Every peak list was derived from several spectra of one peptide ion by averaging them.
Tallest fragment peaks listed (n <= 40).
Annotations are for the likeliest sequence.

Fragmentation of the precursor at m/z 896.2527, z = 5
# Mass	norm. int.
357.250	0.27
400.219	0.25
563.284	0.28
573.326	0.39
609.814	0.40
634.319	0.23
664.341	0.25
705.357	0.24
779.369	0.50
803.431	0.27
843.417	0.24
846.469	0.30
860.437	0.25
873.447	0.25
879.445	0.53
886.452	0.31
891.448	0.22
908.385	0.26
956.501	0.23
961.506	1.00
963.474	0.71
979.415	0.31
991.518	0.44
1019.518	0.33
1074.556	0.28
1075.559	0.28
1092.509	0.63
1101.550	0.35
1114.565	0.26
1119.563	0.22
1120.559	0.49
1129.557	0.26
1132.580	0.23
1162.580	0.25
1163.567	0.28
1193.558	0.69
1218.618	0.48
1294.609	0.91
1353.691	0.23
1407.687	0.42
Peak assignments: 664.341 is b6, 779.369 is b7, 846.469 is y7, 860.437 is b8-H2O, 961.506 is y8, 991.518 is b9, 1101.550 is b30^3, 1120.559 is b10
First choice: LGEHNIDVLEGNEQFIN[+0.9840]AAKIITHPNFN[+0.9840]GNTLDNDIMLIK
Reliability: 0.10
Could also be: LGEHNIDVLEGNEQFINAAKIITHPN[+0.9840]FN[+0.9840]GNTLDNDIMLIK - 0.10; LGEHNIDVLEGN[+0.9840]EQFINAAKIITHPNFN[+0.9840]GNTLDNDIMLIK - 0.10; LGEHNIDVLEGNEQFINAAKIITHPNFN[+0.9840]GN[+0.9840]TLDNDIMLIK - 0.05; none of these - 0.65
The doubt is over which residue is modified.

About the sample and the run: Species of origin: Escherichia coli. The spectra were recorded with HCD fragmentation.